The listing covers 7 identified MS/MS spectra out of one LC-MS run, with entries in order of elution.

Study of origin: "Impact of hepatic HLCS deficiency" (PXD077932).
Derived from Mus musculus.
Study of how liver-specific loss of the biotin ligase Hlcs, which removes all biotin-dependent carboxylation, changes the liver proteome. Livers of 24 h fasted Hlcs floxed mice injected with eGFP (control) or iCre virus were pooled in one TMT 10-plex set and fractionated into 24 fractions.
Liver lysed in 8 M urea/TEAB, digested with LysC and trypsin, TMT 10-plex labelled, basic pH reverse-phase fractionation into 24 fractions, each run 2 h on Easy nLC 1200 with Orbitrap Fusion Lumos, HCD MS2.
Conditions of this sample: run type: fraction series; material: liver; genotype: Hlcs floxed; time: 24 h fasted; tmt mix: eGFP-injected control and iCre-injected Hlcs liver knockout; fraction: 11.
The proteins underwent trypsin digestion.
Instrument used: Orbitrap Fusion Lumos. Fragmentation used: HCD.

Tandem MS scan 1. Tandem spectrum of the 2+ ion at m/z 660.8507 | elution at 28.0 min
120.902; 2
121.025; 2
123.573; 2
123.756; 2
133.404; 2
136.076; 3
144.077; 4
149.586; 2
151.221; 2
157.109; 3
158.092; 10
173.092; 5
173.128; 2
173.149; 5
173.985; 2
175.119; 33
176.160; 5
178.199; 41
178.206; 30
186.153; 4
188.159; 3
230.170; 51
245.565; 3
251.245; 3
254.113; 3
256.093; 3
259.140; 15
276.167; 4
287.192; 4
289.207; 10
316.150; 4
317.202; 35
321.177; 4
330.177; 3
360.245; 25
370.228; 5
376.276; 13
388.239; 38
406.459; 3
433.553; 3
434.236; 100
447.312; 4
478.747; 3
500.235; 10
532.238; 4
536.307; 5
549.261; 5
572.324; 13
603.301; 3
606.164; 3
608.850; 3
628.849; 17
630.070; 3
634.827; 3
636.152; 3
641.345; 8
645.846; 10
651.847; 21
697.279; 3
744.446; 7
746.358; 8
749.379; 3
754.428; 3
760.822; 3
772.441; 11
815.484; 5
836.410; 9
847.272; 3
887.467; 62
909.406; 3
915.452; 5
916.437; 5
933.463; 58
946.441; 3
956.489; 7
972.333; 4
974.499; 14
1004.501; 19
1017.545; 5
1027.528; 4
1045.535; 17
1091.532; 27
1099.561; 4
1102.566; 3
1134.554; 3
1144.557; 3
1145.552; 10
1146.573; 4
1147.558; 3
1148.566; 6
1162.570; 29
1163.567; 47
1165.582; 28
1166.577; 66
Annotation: y_4 434.236, b_7 887.467, y_9 933.463, whole tag 230.170, b_2 388.239, b_1 317.202, y_1 175.119, a_2 360.245, prec-H2O²⁺ 651.847, y_10 1004.501, b_9 1045.535, y_2-NH3 259.140, b_8 974.499, b_4 572.324, b_6 772.441, a_1 289.207, y_1-NH3 158.092, internal PSSLD 500.235, y_8 836.410, b_5-H2O 641.345, b_8-H2O 956.489, a_6 744.446, y_9-NH3 916.437, a_9 1017.545, y_9-H2O 915.452, y_5 549.261, internal AT 173.092, b_2-H2O 370.228, y_5-NH3 532.238, b_10 1146.573, b_9-H2O 1027.528, y_2 276.167, internal SLD 316.150, y_7 749.379, y_3-NH3 330.177, b_6-H2O 754.428, y_1-H2O 157.109
Sequences that fit:
  (tmt)-SAPSSLDSATR, very high, 99%
Backbone bonds with an ion: 9 of 10; Neutral mass: 1319.687 Da

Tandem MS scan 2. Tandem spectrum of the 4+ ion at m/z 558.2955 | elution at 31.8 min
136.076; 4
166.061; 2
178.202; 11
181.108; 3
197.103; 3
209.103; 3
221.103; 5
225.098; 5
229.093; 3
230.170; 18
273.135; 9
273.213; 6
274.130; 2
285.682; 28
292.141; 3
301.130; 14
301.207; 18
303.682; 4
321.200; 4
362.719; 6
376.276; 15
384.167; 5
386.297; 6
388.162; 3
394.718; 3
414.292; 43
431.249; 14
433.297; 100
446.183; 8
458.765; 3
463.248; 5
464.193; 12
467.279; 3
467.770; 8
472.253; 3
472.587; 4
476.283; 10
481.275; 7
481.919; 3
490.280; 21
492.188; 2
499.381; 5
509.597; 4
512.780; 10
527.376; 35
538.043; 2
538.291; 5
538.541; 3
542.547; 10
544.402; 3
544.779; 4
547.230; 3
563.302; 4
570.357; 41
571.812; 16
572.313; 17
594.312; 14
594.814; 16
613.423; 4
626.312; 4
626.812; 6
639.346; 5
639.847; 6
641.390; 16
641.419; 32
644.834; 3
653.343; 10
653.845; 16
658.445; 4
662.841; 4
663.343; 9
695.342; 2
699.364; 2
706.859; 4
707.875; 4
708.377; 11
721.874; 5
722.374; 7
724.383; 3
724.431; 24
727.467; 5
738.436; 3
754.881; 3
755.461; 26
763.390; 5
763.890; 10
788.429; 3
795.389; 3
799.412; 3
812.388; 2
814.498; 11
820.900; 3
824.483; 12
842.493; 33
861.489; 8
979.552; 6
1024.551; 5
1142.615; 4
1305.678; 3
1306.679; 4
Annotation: y_2 433.297, b_2 414.292, y_3 570.357, b_3 527.376, b_6 842.493, b_4 641.419, y_3²⁺ 285.682, b_5 755.461, y_5-CH4SO 724.431, b_7²⁺ 490.280, whole tag 230.170, b_1 301.207, b_8²⁺ iso1 572.313, y_4 641.390, b_8²⁺ 571.812, y_8-CH4SO²⁺ iso1 594.814, y_1 376.276, internal HY 301.130, y_6-CH4SO²⁺ 431.249, y_8-CH4SO²⁺ 594.312, b_6-H2O 824.483, internal HYY 464.193, a_6 814.498, b_9²⁺ 653.343, y_7-CH4SO²⁺ 512.780, internal HY-CO 273.135, y_6-CH4SO 861.489, b_7-H2O²⁺ 481.275, b_10²⁺ iso1 722.374, b_7 979.552, y_5-CH4SO²⁺ 362.719, y_8²⁺ iso1 626.812, a_1 273.213, a_2 386.297, y_7-CH4SO 1024.551, y_6²⁺ 463.248, a_5 727.467, b_10²⁺ 721.874, internal SH 225.098, a_3 499.381, b_8 1142.615, y_7²⁺ 544.779, y_8²⁺ 626.312, a_4 613.423, immonium Y 136.076, b_9 iso1 1306.679, y_4²⁺ 321.200, b_8-NH3²⁺ 563.302, internal SHY 388.162, internal AH-CO 181.108, internal AH 209.103, b_9-NH3²⁺ 644.834, y_5²⁺ 394.718, y_5 788.429, b_5-NH3 738.436, b_9 1305.678, internal SH-CO 197.103, internal NN 229.093, b_11²⁺ 795.389
Sequences that fit:
  (tmt)-ALLNNSHYYHM(ox)AHGK(tmt), very high, 99%
Backbone bonds with an ion: 14 of 14; Neutral mass: 2229.153 Da

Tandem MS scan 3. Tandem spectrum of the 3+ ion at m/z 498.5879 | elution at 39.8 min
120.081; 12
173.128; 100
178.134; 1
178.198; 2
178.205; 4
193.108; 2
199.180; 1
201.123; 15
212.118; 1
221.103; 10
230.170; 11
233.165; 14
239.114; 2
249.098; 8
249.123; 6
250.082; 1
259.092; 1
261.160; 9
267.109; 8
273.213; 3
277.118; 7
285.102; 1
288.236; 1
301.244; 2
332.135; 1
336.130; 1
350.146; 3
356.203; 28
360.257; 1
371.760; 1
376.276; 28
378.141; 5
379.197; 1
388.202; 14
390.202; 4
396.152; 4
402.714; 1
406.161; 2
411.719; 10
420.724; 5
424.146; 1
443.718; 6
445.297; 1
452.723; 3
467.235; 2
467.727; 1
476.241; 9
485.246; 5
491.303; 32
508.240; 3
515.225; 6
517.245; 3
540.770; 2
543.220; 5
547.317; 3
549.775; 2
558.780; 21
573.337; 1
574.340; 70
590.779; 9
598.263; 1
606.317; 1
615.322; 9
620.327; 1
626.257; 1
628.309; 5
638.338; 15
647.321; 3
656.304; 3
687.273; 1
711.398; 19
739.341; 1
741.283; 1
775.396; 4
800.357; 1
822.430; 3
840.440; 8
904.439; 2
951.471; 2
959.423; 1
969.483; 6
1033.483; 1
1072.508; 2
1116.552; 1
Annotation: y_2 491.303, y_1 376.276, whole tag 230.170, y_5²⁺ 411.719, b_4 615.322, b_1 390.202, y_5 822.430, y_5-H2O²⁺ 402.714
Sequences that fit:
  (tmt)-C(cam)AGPGEMADK(tmt), high, 90%
Backbone bonds with an ion: 5 of 9; Neutral mass: 1492.742 Da

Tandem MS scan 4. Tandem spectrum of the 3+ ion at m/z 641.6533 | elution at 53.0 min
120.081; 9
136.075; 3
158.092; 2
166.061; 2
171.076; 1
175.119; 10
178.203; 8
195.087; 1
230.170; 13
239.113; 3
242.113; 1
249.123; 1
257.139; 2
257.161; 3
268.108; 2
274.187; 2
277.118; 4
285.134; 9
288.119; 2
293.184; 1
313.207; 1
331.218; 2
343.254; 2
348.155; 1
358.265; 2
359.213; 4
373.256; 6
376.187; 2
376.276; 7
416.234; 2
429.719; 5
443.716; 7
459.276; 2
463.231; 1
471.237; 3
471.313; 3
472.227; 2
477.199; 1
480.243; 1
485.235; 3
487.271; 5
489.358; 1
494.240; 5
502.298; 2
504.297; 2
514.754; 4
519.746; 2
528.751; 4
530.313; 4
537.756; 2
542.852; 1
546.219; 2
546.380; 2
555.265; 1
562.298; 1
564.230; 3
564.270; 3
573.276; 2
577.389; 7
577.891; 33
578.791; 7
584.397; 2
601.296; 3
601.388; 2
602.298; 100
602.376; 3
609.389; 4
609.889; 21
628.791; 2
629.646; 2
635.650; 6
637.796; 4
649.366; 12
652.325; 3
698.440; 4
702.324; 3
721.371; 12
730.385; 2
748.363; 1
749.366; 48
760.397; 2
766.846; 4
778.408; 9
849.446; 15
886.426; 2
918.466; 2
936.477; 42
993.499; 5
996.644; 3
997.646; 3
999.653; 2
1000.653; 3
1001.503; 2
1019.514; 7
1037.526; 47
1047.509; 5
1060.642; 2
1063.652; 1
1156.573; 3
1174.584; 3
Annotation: b_4 602.298, b_5 749.366, y_9 1037.526, y_8 936.477, y_7 849.446, whole tag 230.170, y_5 649.366, a_5 721.371, y_1 175.119, immonium F 120.081, internal FH 285.134, y_6 778.408, y_10-H2O²⁺ 578.791, b_6²⁺ 443.716, y_9-H2O 1019.514, y_3 373.256, prec-H2O³⁺ 635.650, b_3 487.271, b_7²⁺ 494.240, b_1 359.213, b_10²⁺ 637.796, internal EF 277.118, b_12-H2O²⁺ 766.846, b_8-H2O²⁺ 528.751, b_9-H2O²⁺ 564.270, internal HT 239.113, y_10 1174.584, y_10-H2O 1156.573, b_7-H2O²⁺ 485.235, b_11-H2O²⁺ 702.324, y_2-NH3 257.161, y_11-H2O²⁺ 652.325, y_4 502.298, internal FH-CO 257.139, y_8-H2O 918.466, a_3 459.276, b_10-H2O²⁺ 628.791, y_6-H2O 760.397, b_2 416.234, b_9²⁺ 573.276, a_1 331.218, internal FEV 376.187, y_2 274.187, y_1-NH3 158.092, b_8²⁺ 537.756, internal SAE 288.119, b_6 886.426, internal AEFE 477.199, internal AEF 348.155, internal EF-CO 249.123
Sequences that fit:
  (tmt)-EGADFHTSAEFEVVR, very high, 99%
Backbone bonds with an ion: 14 of 14; Neutral mass: 1921.938 Da

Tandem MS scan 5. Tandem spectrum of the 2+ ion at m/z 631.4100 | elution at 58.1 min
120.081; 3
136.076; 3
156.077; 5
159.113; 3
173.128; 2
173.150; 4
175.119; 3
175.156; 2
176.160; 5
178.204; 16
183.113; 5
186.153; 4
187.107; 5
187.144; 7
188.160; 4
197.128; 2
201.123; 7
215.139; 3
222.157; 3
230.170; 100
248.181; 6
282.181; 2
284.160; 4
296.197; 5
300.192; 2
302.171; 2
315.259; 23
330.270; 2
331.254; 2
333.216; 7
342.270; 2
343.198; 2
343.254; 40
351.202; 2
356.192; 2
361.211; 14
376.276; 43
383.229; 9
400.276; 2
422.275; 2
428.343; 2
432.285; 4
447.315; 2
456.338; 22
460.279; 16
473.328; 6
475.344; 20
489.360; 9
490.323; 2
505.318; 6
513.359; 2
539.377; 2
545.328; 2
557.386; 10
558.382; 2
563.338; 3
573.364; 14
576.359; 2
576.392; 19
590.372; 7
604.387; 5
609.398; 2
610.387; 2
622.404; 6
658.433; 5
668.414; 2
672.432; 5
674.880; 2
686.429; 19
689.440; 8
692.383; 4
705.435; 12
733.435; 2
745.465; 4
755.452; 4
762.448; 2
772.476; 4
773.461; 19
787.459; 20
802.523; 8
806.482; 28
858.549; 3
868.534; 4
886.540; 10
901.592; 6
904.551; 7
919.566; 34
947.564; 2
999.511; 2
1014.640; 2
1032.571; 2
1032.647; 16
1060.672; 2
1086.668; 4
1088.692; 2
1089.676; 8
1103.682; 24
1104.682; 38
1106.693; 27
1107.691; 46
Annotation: whole tag 230.170, y_1 376.276, b_1 343.254, y_6 919.566, y_5 806.482, a_1 315.259, b_2 456.338, b_4 686.429, b_5 773.461, y_3 576.392, y_4 705.435, b_6 886.540, b_3 557.386, y_2 489.360, prec-H2O²⁺ 622.404, a_4 658.433, a_5 745.465, b_5-H2O 755.452, b_6-H2O 868.534, a_6 858.549, b_4-H2O 668.414, a_2 428.343, b_3-H2O 539.377, y_3-H2O 558.382
Sequences that fit:
  (tmt)-LLTESLK(tmt), very high, 99%
Backbone bonds with an ion: 6 of 6; Neutral mass: 1260.805 Da

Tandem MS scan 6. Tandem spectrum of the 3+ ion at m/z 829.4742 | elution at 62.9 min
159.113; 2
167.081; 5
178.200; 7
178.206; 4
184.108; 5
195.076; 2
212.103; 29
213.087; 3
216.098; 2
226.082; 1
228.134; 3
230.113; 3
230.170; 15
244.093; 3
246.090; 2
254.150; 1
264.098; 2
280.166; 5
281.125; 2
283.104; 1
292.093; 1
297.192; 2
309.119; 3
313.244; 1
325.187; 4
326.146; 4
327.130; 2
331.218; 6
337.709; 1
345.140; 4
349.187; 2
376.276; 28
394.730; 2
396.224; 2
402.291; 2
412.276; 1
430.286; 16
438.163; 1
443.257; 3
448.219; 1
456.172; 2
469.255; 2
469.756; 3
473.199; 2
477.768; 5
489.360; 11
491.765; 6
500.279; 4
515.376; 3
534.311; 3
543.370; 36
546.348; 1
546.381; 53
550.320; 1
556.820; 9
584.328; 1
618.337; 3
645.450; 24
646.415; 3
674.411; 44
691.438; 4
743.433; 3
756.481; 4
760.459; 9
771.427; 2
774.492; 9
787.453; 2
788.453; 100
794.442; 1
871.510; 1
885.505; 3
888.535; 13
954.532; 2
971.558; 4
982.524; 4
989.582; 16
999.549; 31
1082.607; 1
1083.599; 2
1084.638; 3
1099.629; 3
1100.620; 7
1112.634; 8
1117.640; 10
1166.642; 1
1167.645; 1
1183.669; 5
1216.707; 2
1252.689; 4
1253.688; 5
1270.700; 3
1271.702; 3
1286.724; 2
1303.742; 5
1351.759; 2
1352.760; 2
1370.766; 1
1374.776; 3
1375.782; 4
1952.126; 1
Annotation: b_5 788.453, y_3 546.381, b_4 674.411, b_3 543.370, b_7 999.549, internal NP 212.103, y_1 376.276, y_4 645.450, b_2 430.286, y_7 989.582, whole tag 230.170, y_6 888.535, y_2 489.360, y_8 1117.640, y_5 774.492, a_5 760.459, b_8 1112.634, y_8-NH3 1100.620, b_1 331.218, internal NP-CO 184.108, b_9 1183.669, b_10-H2O iso1 1253.688, y_10 1303.742, a_7 971.558, y_5-H2O 756.481, b_10-H2O 1252.689, b_7-NH3 982.524, internal PNI 325.187, internal TNE 345.140, y_11 iso1 1375.782, internal NPN 326.146, a_4 646.415, internal NE 244.093, b_6 885.505, b_10 iso1 1271.702, a_3 515.376, a_8 1084.638, y_8-H2O 1099.629, internal QT 230.113, b_10 1270.700, internal NI 228.134, y_11 1374.776, a_2 402.291, internal TN 216.098, internal MN 246.090, y_9 1216.707, y_10-NH3 1286.724, b_11-H2O iso1 1352.760, b_11-H2O 1351.759, b_5-NH3 771.427, internal TNE-H2O 327.130, internal QTNE 473.199, internal PNIA 396.224, b_2-H2O 412.276, y_6-NH3 871.510, internal NE-H2O 226.082, b_9-NH3 iso1 1167.645, y_8-H2O²⁺ 550.320, b_9-NH3 1166.642
Sequences that fit:
  (tmt)-TVLMNPNIASVQTNEVGLK(tmt), very high, 99%
Backbone bonds with an ion: 18 of 18; Neutral mass: 2485.401 Da

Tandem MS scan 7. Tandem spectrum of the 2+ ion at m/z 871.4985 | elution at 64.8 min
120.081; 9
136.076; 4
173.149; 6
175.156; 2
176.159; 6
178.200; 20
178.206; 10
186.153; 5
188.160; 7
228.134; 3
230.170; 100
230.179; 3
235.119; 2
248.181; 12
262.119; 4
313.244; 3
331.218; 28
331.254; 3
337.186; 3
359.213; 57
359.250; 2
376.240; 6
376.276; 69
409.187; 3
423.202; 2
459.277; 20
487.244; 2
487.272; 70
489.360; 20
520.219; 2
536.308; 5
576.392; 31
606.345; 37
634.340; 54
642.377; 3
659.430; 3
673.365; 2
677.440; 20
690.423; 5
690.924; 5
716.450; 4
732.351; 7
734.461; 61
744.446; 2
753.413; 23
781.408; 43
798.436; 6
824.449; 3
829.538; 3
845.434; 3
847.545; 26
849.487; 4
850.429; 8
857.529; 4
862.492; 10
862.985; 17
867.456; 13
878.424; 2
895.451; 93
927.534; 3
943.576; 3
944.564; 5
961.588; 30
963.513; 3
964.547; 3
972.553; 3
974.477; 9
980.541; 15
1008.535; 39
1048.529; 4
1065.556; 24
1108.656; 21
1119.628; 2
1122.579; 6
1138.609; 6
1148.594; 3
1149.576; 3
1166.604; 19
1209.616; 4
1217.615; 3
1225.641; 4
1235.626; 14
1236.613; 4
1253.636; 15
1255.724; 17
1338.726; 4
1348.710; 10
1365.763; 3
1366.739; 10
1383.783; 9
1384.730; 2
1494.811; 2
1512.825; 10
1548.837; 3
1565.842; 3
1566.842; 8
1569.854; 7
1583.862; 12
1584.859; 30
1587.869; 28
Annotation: whole tag 230.170, b_5 895.451, b_2 487.272, y_1 376.276, y_5 734.461, b_1 359.213, b_3 634.340, b_4 781.408, b_6 1008.535, a_3 606.345, y_3 576.392, y_7 961.588, a_1 331.218, y_6 847.545, b_7 1065.556, a_4 753.413, y_8 1108.656, y_2 489.360, y_4 677.440, a_2 459.277, b_8 1166.604, prec-NH3²⁺ 862.985, y_9 1255.724, b_9 1253.636, a_6 980.541, b_9-H2O 1235.626, a_5 867.456, b_10-H2O 1348.710, prec-H2O²⁺ 862.492, immonium F 120.081, y_10 1383.783, a_8 1138.609, y_7-NH3 944.564, internal FN 262.119, y_5-H2O 716.450, b_9-NH3 1236.613, b_7-NH3 1048.529, a_9 1225.641, b_8-H2O 1148.594, internal FFN 409.187, internal NL 228.134, b_8-NH3 1149.576, y_10-H2O 1365.763, y_7-H2O 943.576, y_4-H2O 659.430, y_6-H2O 829.538, b_5-NH3 878.424, y_1-NH3 359.250, internal QFF 423.202
Sequences that fit:
  (tmt)-EQFFNLGTSIK(tmt), very high, 99%
Backbone bonds with an ion: 10 of 10; Neutral mass: 1740.982 Da